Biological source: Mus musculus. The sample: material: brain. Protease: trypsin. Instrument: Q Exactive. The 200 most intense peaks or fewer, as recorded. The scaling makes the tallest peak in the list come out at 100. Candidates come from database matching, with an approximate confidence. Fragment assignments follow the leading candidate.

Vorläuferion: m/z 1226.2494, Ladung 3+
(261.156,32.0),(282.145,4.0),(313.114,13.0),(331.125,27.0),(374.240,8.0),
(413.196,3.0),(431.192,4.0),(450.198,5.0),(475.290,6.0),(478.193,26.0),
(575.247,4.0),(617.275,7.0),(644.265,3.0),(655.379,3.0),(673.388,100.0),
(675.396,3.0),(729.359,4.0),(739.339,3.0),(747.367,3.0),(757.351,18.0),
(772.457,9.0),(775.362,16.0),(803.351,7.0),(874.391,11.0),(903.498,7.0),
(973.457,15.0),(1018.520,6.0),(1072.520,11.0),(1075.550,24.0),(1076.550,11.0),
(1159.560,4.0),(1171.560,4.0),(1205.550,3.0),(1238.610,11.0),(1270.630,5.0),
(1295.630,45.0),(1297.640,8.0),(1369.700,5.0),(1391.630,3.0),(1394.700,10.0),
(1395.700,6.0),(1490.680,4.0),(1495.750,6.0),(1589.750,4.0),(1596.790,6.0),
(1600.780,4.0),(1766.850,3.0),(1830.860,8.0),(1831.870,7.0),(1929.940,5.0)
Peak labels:
y3: 261.156
y4: 374.240
y5: 475.290
y7: 673.388
y8: 772.457
y9: 903.498
y10: 1018.520
y11: 1075.550
y12: 1238.610
y13: 1295.630
y14: 1394.700
y15: 1495.750
y16: 1596.790
y18: 1830.860
y19: 1929.940
b3: 331.125
b4: 478.193
b5: 575.247
b7: 775.362
b11: 1205.550
b12: 1391.630
y7-H2O: 655.379
b3-H2O: 313.114
b6-H2O: 644.265
b7-H2O: 757.351
a4: 450.198
a7: 747.367
PDAF internal: 431.192
PDAFW internal: 617.275
PDAFWW internal: 803.351
y11 iso1: 1076.550
y14 iso1: 1395.700
y18 iso1: 1831.870
Peptide matches:
#1 DSQFPSIPDAFWWAVVSM(+15.99)TTVGYGDMVPTTIGGK (99%)
Elemental formula: C168H246N38O51S2; Calculated mass: 3675.7266 Da; Precursor error: -0.1 ppm; Explained intensity: 83%; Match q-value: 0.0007; Source protein: Potassium voltage-gated channel subfamily A member 2 (Kcna2, P63141); Residues: 355-388; Organism: Mus musculus; Neutral mass: 3675.726 Da; Order not shown by the fragments: D1-Q3, S6-I7, P8-F11, W13-V15, S17-M18, P28-T29, G32-K34